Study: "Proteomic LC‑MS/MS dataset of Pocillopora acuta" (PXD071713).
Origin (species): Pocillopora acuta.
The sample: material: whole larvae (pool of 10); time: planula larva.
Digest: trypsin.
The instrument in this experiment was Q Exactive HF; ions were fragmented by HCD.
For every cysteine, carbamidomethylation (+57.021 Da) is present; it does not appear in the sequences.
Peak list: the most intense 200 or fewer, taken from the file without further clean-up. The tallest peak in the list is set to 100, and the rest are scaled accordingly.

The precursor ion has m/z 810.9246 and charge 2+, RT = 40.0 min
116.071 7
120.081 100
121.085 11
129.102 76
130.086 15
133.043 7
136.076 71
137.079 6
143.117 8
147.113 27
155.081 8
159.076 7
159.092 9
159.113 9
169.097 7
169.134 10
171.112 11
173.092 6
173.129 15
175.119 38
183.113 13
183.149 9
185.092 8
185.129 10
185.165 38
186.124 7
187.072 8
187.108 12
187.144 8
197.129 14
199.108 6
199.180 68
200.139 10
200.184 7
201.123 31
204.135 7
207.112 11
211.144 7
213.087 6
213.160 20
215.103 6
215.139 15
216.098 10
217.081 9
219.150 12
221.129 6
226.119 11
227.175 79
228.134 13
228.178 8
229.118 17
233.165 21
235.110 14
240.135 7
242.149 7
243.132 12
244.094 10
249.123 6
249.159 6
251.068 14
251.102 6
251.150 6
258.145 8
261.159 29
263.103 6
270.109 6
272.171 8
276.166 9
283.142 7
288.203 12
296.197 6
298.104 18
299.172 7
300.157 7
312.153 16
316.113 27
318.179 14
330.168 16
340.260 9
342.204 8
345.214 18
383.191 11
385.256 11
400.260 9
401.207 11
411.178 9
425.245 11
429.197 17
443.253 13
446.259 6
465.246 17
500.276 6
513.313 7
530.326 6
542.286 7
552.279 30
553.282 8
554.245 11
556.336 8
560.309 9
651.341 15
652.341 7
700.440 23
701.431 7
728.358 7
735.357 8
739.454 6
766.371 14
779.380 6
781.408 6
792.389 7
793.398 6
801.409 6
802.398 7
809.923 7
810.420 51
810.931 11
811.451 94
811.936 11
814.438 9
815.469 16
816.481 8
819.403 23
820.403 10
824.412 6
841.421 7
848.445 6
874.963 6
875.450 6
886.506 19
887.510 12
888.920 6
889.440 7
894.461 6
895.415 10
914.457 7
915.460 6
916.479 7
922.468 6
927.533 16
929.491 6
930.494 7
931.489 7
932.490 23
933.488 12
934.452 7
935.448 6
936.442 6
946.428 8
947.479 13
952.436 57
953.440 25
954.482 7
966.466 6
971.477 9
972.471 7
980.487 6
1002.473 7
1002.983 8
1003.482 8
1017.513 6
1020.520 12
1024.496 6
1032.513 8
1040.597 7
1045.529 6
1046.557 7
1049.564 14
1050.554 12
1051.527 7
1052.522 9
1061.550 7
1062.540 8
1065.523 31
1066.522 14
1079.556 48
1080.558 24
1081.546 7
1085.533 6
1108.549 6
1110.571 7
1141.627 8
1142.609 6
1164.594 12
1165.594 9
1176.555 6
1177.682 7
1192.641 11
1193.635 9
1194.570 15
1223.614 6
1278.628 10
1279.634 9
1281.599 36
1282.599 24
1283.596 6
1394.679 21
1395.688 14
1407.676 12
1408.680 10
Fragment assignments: {"120.081": "immonium F", "121.085": "immonium F M+1", "129.102": "y1-H2O", "130.086": "y1-NH3", "147.113": "y1", "199.180": "a2", "200.184": "a2 M+1", "227.175": "b2", "228.178": "b2 M+1", "261.159": "y2", "300.157": "int(ELG)", "318.179": "y3", "330.168": "int(LSE)", "340.260": "b3", "429.197": "int(ELGE)", "443.253": "int(LLSE)", "465.246": "y4", "552.279": "y5", "553.282": "y5 M+1", "556.336": "b5", "651.341": "y6", "652.341": "y6 M+1", "766.371": "y7", "810.931": "parent++", "895.415": "y8", "952.436": "y9", "953.440": "y9 M+1", "1065.523": "y10", "1066.522": "y10 M+1", "1176.555": "y11-H2O", "1194.570": "y11", "1281.599": "y12", "1282.599": "y12 M+1", "1283.596": "y12 M+2", "1394.679": "y13", "1395.688": "y13 M+1"}
Top hit: ILLSELGEDVSFGNK, 0.99
Modified residues: none; Theoretical neutral mass: 1619.8407 Da; Share of listed intensity explained: 32%; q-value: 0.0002; Observed mass: 1619.835 Da; Order not shown by the fragments: none